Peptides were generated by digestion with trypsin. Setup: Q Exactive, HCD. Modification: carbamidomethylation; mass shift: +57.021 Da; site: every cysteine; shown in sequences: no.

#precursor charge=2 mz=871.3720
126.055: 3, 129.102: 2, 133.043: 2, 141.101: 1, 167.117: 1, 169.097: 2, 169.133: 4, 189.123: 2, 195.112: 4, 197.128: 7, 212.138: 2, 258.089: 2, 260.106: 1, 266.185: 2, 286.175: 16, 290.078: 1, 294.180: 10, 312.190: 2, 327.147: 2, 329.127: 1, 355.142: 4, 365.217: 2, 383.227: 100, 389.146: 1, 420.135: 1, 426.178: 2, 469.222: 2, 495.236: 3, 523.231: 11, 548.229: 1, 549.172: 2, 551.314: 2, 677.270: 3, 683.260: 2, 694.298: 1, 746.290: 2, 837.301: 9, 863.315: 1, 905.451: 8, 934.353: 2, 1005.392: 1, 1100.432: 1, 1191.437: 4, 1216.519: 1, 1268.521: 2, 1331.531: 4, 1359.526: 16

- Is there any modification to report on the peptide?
  No, none to report.

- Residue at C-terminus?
  Alanine [A].

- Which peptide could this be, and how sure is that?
  KCCVECPPCPAPPVA
Match confidence: firm

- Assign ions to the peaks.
  imm(C(cam)) 133.043
int PA-28 141.101
int PP-28 167.117
int PA 169.097
int PV-28 169.133
y2 189.123
int PP 195.112
int PV 197.128
int CP 258.089
int CV 260.106
y3 286.175
int EC 290.078
int PPV 294.180
int CPA 329.127
int CPP 355.142
y4-18 365.217
y4 383.227
int CVE 389.146
int CCV 420.135
int PCPA 426.178
int PPCPA 523.231
b4 548.229
y6 551.314
b5 677.270
b6 837.301
y9 905.451
b7 934.353
b9 1191.437
a11 1331.531
b11 1359.526

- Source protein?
  Immunoglobulin heavy constant gamma 2 (IGHG2, P01859, Homo sapiens), residues 101 to 115.

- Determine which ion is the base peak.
  The identity of the m/z 383.227 peak is y4: the last 4 residues (PPVA), charge 1+.